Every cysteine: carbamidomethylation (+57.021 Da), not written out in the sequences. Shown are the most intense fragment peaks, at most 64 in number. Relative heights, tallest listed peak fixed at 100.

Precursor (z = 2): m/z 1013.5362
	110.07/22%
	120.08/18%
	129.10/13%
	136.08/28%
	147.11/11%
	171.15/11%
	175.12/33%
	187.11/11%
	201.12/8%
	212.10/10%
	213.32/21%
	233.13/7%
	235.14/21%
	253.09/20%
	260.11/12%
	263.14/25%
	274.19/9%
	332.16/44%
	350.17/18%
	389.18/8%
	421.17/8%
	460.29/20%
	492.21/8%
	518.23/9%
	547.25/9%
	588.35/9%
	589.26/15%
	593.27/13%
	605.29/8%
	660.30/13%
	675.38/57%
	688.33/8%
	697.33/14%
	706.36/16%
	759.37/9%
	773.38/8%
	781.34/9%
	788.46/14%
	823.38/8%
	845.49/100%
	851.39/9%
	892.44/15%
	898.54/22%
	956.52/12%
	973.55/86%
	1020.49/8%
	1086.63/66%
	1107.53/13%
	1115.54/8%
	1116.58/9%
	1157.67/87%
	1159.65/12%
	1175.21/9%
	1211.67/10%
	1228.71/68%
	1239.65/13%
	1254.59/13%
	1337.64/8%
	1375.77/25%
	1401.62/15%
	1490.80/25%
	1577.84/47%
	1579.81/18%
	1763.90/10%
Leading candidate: VYSVSDFAALQGISQSVVR
How sure: 99%
Other candidates: nothing close
Molecular formula: C90H144N24O29
Mass error: +2.3 ppm
Share of listed intensity explained: 65%
Bond coverage: 16 of 18
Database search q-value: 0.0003
Protein match: Collagen alpha-6(VI) chain isoform X1 (LOC100535278, A0AC58H351)
Position in protein: 198-216
Matched peaks: 845.49 [y8] | 1157.67 [y11] | 973.55 [y9] | 1228.71 [y12] | 1086.63 [y10] | 675.38 [y6] | 1577.84 [y15] | 332.16 [b3-H2O] | 175.12 [y1] | 136.08 [immonium Y] | 1490.80 [y14] | 1375.77 [y13] | 263.14 [b2] | 235.14 [a2] | 460.29 [y4] | 350.17 [b3] | 120.08 [immonium F] | 788.46 [y7] | 956.52 [y9-NH3] | 187.11 [internal-SV] | 1211.67 [y12-NH3] | 588.35 [y5] | 274.19 [y2] | 851.39 [b8-H2O] | 421.17 [internal-SDFA] | 201.12 [internal-IS]

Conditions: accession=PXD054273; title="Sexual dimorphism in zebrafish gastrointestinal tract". Derived from Danio rerio. Conditions of this sample: material: gastrointestinal tract. The digesting enzyme was trypsin. The mass spectrometer used was Q Exactive HF, with HCD as the fragmentation method.